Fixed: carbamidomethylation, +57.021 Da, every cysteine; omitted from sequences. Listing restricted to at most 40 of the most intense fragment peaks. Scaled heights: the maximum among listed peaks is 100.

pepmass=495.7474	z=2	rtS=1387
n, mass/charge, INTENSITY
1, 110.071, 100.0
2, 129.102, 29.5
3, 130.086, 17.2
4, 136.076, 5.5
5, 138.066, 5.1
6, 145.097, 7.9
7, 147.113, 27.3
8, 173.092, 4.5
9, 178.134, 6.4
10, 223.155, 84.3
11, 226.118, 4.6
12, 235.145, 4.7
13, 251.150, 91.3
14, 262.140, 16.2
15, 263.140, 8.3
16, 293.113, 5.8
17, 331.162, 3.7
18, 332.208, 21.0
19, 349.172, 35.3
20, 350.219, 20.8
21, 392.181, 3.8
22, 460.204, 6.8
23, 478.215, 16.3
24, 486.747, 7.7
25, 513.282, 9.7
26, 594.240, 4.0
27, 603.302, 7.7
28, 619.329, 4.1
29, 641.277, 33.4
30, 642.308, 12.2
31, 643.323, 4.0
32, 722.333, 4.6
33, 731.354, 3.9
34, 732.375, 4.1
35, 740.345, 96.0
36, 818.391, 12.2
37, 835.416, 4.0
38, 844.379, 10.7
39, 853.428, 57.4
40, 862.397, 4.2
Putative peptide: HLVYESDK
Match confidence: 99%
Precursor mass error: -1.6 ppm | Backbone bonds with an ion: 7 of 7 | Protein match: Reticulocalbin-1 (RCN1, Q15293) | Residues: 287-294 | Precursor neutral mass: 989.480 Da
Assigned peaks:
m/z 110.071: imm. H
m/z 129.102: y1-H2O
m/z 130.086: y1-NH3
m/z 136.076: imm. Y
m/z 147.113: y1
m/z 223.155: a2
m/z 235.145: int VY-CO
m/z 251.150: b2
m/z 262.140: y2
m/z 263.140: int VY
m/z 293.113: int YE
m/z 331.162: y3-H2O
m/z 332.208: b3-H2O
m/z 349.172: y3
m/z 350.219: b3
m/z 392.181: int VYE
m/z 460.204: y4-H2O
m/z 478.215: y4
m/z 486.747: p-H2O++
m/z 513.282: b4
m/z 641.277: y5
m/z 722.333: y6-H2O
m/z 740.345: y6
m/z 835.416: y7-H2O
m/z 844.379: b7
m/z 853.428: y7

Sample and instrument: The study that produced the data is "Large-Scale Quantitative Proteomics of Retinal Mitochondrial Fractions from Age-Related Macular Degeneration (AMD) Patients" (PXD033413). Sample species: Homo sapiens. Sample conditions: material: retinal pigment epithelium, organelle-enriched fraction; clinical group: no AMD (Minnesota Grading System stage 1). Digestion: trypsin. Data were collected on Orbitrap Fusion Lumos.